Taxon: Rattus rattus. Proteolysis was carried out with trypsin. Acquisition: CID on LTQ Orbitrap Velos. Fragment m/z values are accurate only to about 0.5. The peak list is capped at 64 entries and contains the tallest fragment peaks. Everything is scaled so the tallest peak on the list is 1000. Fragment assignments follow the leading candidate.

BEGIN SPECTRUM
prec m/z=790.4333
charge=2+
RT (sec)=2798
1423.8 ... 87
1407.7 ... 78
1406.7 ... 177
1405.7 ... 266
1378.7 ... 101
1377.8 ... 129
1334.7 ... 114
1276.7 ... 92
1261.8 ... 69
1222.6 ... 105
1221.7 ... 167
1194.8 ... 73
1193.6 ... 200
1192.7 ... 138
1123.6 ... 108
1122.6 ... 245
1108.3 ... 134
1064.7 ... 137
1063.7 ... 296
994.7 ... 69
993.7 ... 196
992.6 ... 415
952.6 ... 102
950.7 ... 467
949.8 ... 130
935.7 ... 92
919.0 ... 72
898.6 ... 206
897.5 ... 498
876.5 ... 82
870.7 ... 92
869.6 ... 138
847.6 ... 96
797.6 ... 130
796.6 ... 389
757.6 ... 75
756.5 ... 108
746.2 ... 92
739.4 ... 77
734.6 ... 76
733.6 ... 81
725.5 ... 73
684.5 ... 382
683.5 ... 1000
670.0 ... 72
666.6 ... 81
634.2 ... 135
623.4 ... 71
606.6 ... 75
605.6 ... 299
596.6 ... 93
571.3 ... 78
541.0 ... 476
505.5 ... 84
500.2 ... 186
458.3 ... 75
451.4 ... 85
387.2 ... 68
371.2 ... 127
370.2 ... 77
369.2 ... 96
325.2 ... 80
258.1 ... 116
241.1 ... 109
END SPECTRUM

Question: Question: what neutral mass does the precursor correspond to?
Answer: Subtract 1.00728 from the m/z and multiply the result by 2: 1578.852 Da.

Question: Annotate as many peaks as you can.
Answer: 458.3 y4+, 683.5 y6+, 796.6 y7+, 952.6 y8+, 505.5 y9++, 541.0 y10++, 605.6 y11++, 670.0 y12++, 371.2 b3+, 500.2 b4+, 571.3 b5+, 897.5 b8+, 1122.6 b10+, 1221.7 b11+, 1334.7 b12+, 1405.7 b13+, 935.7 y8-NH3+, 992.6 y9-NH3+, 1063.7 y10-NH3+, 1192.7 y11-NH3+, 596.6 y11-H2O++, 1193.6 a11+, 1377.8 a13+, 684.5 y6+ isotope, 797.6 y7+ isotope, 898.6 b8+ isotope, 993.7 y9-NH3+ isotope, 1064.7 y10-NH3+ isotope, 1123.6 b10+ isotope, 1222.6 b11+ isotope, 1406.7 b13+ isotope

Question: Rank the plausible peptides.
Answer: (ac)-AQEEAGRLPQVLAR (prob. 0.99)

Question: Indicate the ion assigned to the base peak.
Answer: mz=683.5; ion=y6+; description=the last 6 residues (PQVLAR), charge 1+

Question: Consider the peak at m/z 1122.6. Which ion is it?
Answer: Ion b10+ is the peak at m/z 1122.6: the first 10 residues (AQEEAGRLPQ), charge 1+.